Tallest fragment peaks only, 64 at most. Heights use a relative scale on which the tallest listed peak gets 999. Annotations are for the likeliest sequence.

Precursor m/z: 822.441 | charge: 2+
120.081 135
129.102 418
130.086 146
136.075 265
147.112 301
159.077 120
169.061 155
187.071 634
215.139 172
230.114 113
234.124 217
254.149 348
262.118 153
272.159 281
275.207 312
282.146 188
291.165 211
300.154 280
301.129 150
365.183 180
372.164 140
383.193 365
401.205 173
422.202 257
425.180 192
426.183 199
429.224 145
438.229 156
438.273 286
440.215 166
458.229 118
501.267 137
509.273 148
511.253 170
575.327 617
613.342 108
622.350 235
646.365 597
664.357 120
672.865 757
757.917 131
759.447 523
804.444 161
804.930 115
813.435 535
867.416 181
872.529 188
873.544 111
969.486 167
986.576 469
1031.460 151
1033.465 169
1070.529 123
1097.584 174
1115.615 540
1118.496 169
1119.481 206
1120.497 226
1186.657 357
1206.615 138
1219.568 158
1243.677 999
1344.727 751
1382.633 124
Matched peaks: 147.11 y1 +K, 275.21 y2 +K, 438.27 y3 +Y, 575.33 y4 +H, 646.37 y5 +A, 759.45 y6 +L, 872.53 y7 +I, 986.58 y8 +N, 1115.62 y9 +E, 1186.66 y10 +A, 1243.68 y11 +G, 1344.73 y12 +T, 672.87 y12++, 757.92 y14++ +GI, 187.07 b2 +EG, 300.15 b3 +I, 401.21 b4 +T, 458.23 b5 +G, 1206.62 b12, 129.10 y1-H2O, 130.09 y1-NH3, 613.34 y11-H2O++, 664.36 y12-NH3++, 169.06 b2-H2O, 282.15 b3-H2O, 383.19 b4-H2O, 440.22 b5-H2O, 511.25 b6-H2O, 867.42 b9-H2O, 159.08 a2, 272.16 a3, 813.44 p-H2O++, 215.14 int(IT), 230.11 int(TGA), 301.13 int(HY), 372.16 int(AHY), 429.22 int(HYK), 136.08 immonium Y
Best hit: EGITGAENILAHYKK 99%
Mods: none; Theoretical neutral mass: 1642.8679 Da; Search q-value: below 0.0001; Residues whose order the peaks leave open: none

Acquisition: The sample under study is from Maribacter sp. MAR_2009_72. Sample conditions: strain: MAR_2009_72 (DSM 29384); material: cells; medium: HaHa_100V with 0.3 g/L casamino acids; treatment: galactose; dose: 2 g/L; time: harvest at OD600 0.25. Proteolysis: trypsin. Acquisition details: instrument Q Exactive HF, fragmentation HCD.